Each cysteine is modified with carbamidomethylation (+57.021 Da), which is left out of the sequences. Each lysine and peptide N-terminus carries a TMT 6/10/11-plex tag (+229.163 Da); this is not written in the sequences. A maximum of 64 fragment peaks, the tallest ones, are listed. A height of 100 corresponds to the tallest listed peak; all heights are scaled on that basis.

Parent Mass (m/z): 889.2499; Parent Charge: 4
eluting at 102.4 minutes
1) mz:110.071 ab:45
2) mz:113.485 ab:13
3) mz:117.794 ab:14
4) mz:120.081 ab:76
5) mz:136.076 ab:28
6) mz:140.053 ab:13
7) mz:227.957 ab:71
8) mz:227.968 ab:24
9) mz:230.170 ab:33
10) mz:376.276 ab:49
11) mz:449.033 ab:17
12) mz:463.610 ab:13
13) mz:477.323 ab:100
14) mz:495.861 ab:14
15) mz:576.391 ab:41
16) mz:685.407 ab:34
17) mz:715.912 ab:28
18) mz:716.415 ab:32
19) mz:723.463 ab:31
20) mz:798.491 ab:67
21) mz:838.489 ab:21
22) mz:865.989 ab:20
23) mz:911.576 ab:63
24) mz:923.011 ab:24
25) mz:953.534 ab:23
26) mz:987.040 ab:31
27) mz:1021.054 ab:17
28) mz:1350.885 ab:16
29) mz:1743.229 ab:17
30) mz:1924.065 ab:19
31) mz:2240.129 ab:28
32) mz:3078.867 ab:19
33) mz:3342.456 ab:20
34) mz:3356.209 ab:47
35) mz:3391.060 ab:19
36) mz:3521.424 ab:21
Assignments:
376.276: y1
477.323: y2
576.391: y3
723.463: y4
838.489: y5
685.407: b4
798.491: b5
911.576: b6
715.912: b11 2+
110.071: immonium H
120.081: immonium F
230.170: intact tag
716.415: b11 2+ 13C
Peptide call: VDQLLLPVDAHIADNQLSGIFLNDFVTK
P(correct): 90%
Runners-up: -
Modified residues: only the fixed ones
Chemical formula: C157[13C]8H263N37[15N]2O47
Monoisotopic mass: 3552.9598 Da
Bonds covered: 9 of 27
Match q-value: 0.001
Protein: EG:8D8.1 protein (fs(1)N, O76904)

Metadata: Biological source: Drosophila melanogaster. The protease here was trypsin. Mass spectrometer: Orbitrap Fusion. Fragmentation method: HCD.